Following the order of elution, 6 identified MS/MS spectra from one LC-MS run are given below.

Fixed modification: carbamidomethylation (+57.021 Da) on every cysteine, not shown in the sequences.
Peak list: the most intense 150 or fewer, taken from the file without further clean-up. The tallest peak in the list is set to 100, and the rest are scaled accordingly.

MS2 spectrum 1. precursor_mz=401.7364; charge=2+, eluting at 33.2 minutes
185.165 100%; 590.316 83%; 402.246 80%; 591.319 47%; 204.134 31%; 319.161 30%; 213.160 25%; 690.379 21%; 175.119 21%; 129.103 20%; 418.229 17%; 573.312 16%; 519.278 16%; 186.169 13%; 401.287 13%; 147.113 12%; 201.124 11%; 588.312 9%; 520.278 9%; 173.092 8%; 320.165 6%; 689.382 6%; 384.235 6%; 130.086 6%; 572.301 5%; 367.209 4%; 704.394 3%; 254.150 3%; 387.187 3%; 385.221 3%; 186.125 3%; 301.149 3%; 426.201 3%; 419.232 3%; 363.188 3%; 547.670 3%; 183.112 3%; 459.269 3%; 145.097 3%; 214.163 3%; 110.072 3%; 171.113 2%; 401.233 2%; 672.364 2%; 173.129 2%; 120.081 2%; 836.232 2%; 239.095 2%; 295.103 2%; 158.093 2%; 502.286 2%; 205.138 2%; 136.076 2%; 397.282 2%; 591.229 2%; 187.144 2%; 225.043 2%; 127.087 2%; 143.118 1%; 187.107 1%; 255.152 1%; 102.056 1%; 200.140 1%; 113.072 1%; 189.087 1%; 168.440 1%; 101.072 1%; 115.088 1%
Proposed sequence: LVATVDGK, 0.99
Modifications: none
Elemental formula: C35H63N9O12
Mass error: -1.7 ppm
Intensity explained: 67%
Labelled peaks: 185.165 -> a2 | 590.316 -> y6 | 591.319 -> y6 iso1 | 204.134 -> y2 | 319.161 -> y3 | 213.160 -> b2 | 129.103 -> y1-H2O | 418.229 -> y4 | 519.278 -> y5 | 186.169 -> a2 iso1 | 147.113 -> y1 | 201.124 -> int TV | 520.278 -> y5 iso1 | 173.092 -> int AT | 320.165 -> y3 iso1 | 689.382 -> y7 | 130.086 -> y1-NH3 | 572.301 -> y6-H2O | 387.187 -> int ATVD | 186.125 -> y2-H2O | 301.149 -> y3-H2O | 419.232 -> y4 iso1 | 183.112 -> int TV-H2O | 145.097 -> int AT-CO | 214.163 -> b2 iso1 | 171.113 -> int VA | 672.364 -> y7-NH3 | 173.129 -> int TV-CO | 205.138 -> y2 iso1 | 143.118 -> int VA-CO | 187.107 -> y2-NH3

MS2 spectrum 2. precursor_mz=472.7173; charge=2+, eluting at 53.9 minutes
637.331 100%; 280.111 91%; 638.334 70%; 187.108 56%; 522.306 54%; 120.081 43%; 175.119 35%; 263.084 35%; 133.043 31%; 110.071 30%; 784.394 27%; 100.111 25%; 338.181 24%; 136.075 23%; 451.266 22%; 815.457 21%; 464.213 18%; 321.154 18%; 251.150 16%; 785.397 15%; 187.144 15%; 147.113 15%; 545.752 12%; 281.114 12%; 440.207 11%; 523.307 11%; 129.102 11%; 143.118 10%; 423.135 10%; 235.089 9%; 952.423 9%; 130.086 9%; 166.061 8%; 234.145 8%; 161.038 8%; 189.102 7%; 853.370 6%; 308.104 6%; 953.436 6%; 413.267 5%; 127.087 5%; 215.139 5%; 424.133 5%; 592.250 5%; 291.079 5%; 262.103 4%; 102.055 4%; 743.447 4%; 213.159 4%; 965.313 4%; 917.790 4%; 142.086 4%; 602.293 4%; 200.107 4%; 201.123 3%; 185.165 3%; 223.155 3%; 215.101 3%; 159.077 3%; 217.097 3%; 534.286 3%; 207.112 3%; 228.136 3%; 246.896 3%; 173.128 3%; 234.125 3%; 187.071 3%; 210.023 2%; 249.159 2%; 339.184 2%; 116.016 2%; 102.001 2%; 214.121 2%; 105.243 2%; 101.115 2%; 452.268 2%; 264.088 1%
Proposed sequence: CFDAIYR, 0.99
Modifications: only the fixed ones
Elemental formula: C42H61N11O12S
Mass error: -2.3 ppm
Intensity explained: 58%
Labelled peaks: 637.331 -> y5 | 280.111 -> a2 | 638.334 -> y5 iso1 | 522.306 -> y4 | 120.081 -> F immonium | 175.119 -> y1 | 133.043 -> a1 | 784.394 -> y6 | 338.181 -> y2 | 136.075 -> Y immonium | 451.266 -> y3 | 464.213 -> precursor-NH3²⁺ | 321.154 -> y2-NH3 | 785.397 -> y6 iso1 | 281.114 -> a2 iso1 | 523.307 -> y4 iso1 | 423.135 -> b3 | 308.104 -> b2 | 159.077 -> int DA-CO | 187.071 -> int DA | 339.184 -> y2 iso1 | 452.268 -> y3 iso1

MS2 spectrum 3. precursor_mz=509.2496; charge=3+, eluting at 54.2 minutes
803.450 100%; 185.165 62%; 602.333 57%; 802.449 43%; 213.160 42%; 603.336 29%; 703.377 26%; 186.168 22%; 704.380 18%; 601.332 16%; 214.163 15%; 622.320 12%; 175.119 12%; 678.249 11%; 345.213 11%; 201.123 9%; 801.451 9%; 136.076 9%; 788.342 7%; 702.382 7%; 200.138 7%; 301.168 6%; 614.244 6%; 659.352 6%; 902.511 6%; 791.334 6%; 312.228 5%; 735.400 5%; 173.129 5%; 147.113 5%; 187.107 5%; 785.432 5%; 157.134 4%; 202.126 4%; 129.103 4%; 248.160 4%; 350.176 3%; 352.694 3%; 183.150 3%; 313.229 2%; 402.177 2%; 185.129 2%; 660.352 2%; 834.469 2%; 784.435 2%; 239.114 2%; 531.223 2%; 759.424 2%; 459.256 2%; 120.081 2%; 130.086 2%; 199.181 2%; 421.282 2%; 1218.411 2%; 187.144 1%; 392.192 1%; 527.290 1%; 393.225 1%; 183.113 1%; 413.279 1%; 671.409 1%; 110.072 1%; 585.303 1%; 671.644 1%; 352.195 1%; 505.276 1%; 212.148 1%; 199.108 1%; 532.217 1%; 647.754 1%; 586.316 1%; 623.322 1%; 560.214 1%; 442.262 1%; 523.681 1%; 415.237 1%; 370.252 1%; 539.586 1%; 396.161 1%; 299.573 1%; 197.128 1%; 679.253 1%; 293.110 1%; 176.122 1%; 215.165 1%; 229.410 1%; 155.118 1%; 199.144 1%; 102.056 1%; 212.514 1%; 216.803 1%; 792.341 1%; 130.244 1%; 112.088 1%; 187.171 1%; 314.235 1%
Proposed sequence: THYEM[Oxidation]IIYNPTK, 0.90
Modifications: oxidation on M5
Elemental formula: C69H104N16O21S
Mass error: -0.8 ppm
Intensity explained: 12%
Labelled peaks: 622.320 -> y5 | 678.249 -> b5 | 345.213 -> y3 | 136.076 -> Y immonium | 791.334 -> b6 | 735.400 -> y6 | 147.113 -> y1 | 129.103 -> y1-H2O | 248.160 -> y2 | 402.177 -> b3 | 239.114 -> b2 | 531.223 -> b4 | 459.256 -> y4 | 130.086 -> y1-NH3 | 110.072 -> H immonium | 623.322 -> y5 iso1 | 679.253 -> b5 iso1 | 102.056 -> E immonium | 792.341 -> b6 iso1

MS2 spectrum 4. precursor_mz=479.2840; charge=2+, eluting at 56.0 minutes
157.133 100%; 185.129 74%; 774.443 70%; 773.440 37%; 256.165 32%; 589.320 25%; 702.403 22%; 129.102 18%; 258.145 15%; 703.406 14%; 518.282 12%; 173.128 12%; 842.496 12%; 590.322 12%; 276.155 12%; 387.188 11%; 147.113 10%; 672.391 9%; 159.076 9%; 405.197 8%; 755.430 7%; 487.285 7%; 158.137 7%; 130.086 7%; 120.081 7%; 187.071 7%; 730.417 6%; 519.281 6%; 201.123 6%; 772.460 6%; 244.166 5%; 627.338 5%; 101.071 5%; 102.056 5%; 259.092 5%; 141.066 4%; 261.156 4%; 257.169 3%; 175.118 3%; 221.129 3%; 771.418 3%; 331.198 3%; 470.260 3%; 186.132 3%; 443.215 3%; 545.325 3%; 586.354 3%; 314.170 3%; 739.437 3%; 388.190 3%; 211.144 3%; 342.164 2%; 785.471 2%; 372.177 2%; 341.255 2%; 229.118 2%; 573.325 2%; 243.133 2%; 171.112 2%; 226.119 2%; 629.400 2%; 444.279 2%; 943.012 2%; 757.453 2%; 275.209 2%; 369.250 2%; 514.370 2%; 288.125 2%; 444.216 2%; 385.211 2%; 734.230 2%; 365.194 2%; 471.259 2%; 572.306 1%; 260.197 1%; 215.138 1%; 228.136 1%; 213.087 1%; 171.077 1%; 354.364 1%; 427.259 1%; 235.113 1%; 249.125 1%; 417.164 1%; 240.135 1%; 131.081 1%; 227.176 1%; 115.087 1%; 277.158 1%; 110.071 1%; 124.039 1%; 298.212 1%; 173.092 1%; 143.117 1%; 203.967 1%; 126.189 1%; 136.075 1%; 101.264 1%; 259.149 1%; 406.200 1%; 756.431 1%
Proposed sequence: ALALALEEK, 0.99
Modifications: none
Elemental formula: C43H76N10O14
Mass error: -0.8 ppm
Intensity explained: 65%
Labelled peaks: 157.133 -> a2 | 185.129 -> b2 | 773.440 -> y7 | 256.165 -> b3 | 589.320 -> y5 | 702.403 -> y6 | 129.102 -> y1-H2O | 258.145 -> y2-H2O | 703.406 -> y6 iso1 | 518.282 -> y4 | 590.322 -> y5 iso1 | 276.155 -> y2 | 387.188 -> y3-H2O | 147.113 -> y1 | 405.197 -> y3 | 755.430 -> y7-H2O | 158.137 -> a2 iso1 | 130.086 -> y1-NH3 | 519.281 -> y4 iso1 | 102.056 -> E immonium | 259.092 -> int EE | 257.169 -> b3 iso1 | 186.132 -> b2 iso1 | 443.215 -> int ALEE | 314.170 -> int ALE | 388.190 -> y3-H2O iso1 | 372.177 -> int LEE | 341.255 -> a4 | 243.133 -> int LE | 369.250 -> b4 | 444.216 -> int ALEE iso1 | 215.138 -> int LE-CO | 277.158 -> y2 iso1 | 298.212 -> int LAL | 259.149 -> y2-H2O iso1 | 406.200 -> y3 iso1 | 756.431 -> y7-H2O iso1

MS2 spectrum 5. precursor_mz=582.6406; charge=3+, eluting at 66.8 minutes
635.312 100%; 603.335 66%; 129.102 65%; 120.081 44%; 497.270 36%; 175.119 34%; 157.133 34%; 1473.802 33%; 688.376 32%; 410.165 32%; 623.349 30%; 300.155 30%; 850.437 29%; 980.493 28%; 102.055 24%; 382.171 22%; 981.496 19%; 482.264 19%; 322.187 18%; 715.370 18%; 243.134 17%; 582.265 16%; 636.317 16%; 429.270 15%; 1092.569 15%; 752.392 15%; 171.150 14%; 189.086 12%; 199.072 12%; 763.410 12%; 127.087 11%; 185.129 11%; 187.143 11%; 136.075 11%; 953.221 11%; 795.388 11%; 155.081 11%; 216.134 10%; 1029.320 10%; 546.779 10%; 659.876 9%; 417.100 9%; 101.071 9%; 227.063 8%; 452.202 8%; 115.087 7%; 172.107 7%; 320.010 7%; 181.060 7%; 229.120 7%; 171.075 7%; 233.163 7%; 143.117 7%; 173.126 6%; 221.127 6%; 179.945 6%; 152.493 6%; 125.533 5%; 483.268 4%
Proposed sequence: ESGPGLLELSKPSEFR, 0.99
Modifications: none
Elemental formula: C77H124N20O26
Mass error: +0.2 ppm
Intensity explained: 48%
Labelled peaks: 635.312 -> y5 | 603.335 -> y10²⁺ | 120.081 -> F immonium | 175.119 -> y1 | 688.376 -> y12²⁺ | 410.165 -> b5-H2O | 850.437 -> y7 | 102.055 -> a1 | 482.264 -> y8²⁺ | 322.187 -> y2 | 243.134 -> int LE | 636.317 -> y5 iso1 | 1092.569 -> y9 | 189.086 -> a2 | 199.072 -> b2-H2O | 763.410 -> y6 | 127.087 -> int GP-CO | 155.081 -> int GP | 216.134 -> int SK | 546.779 -> y9²⁺ | 659.876 -> y11²⁺

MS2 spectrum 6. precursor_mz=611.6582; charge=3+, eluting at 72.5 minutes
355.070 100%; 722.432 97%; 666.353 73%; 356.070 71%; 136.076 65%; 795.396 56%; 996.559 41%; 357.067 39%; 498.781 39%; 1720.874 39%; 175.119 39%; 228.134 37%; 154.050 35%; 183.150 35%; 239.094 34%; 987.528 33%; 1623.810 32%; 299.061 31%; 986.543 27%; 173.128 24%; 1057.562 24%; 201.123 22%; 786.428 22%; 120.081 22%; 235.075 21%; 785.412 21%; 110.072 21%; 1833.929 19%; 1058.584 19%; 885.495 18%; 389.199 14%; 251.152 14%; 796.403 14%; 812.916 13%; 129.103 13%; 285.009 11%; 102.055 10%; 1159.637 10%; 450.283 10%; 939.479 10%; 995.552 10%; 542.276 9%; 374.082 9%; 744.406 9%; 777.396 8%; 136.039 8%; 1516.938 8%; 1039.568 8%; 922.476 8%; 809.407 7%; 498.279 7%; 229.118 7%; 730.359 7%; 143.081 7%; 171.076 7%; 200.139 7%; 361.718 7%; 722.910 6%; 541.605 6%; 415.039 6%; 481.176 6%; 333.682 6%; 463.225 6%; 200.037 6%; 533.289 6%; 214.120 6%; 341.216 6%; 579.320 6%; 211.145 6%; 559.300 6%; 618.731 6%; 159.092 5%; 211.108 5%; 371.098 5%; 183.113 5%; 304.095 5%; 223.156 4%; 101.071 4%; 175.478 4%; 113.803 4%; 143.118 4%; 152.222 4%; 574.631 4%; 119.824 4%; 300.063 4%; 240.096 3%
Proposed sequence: LPHIDYSLVESEFKR, 0.99
Modifications: none
Elemental formula: C84H129N21O25
Mass error: +3.2 ppm
Intensity explained: 26%
Labelled peaks: 666.353 -> y5 | 136.076 -> Y immonium | 795.396 -> y6 | 175.119 -> y1 | 183.150 -> a2 | 120.081 -> F immonium | 110.072 -> H immonium | 389.199 -> y6-H2O²⁺ | 796.403 -> y6 iso1 | 102.055 -> E immonium | 450.283 -> y3 | 939.479 -> b8 | 777.396 -> y6-H2O | 333.682 -> y5²⁺ | 463.225 -> int PHID | 579.320 -> y4 | 211.145 -> b2

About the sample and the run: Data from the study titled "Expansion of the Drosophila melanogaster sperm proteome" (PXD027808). The sample was prepared from Drosophila melanogaster. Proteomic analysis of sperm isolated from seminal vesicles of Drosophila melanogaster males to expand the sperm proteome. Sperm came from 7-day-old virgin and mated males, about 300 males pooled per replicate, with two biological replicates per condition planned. Proteins were cut into peptides with trypsin. Run on Q Exactive.